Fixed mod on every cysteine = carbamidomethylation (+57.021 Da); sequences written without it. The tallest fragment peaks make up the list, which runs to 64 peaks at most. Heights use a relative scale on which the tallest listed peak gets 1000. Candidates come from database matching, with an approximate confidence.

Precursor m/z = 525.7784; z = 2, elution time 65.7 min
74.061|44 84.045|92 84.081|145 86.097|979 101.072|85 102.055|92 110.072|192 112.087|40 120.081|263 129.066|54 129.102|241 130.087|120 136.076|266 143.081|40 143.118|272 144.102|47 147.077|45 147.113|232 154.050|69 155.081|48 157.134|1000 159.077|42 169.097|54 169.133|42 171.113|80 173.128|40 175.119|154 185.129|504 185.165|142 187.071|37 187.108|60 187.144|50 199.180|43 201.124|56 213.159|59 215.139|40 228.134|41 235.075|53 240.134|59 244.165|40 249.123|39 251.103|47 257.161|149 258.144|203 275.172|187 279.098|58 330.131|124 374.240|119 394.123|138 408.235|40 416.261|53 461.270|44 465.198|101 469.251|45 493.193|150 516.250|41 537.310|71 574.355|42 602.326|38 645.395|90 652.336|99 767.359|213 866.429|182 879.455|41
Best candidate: ALVDDYVQK, 99%
Mods: none | Formula: C47H75N11O16 | Share of listed intensity explained: 68% | Cleavages seen: 7 of 8 | Protein: Probable replication factor A 73 kDa subunit (rpa-1, Q19537) | Protein's organism: Caenorhabditis elegans | Observed mass: 1049.542 Da
Explained peaks: {"84.05": "immonium Q-NH3", "84.08": "immonium K-NH3", "86.10": "immonium L/I", "101.07": "immonium Q", "129.10": "y(1)-H2O", "130.09": "y(1)-NH3", "136.08": "immonium Y", "147.11": "y(1)", "157.13": "a(2)", "185.13": "b(2)", "185.17": "internal-LV-CO", "213.16": "internal-LV", "228.13": "internal-VQ", "251.10": "internal-DY-CO", "257.16": "y(2)-H2O", "258.14": "y(2)-NH3", "275.17": "y(2)", "279.10": "internal-DY", "330.13": "internal-VDD", "374.24": "y(3)", "394.12": "internal-DDY", "493.19": "internal-VDDY", "537.31": "y(4)", "652.34": "y(5)", "767.36": "y(6)", "866.43": "y(7)"}

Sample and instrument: The study's record names Caenorhabditis elegans and Homo sapiens. Proteins were subjected to digestion with trypsin. Instrument: Q Exactive HF, HCD.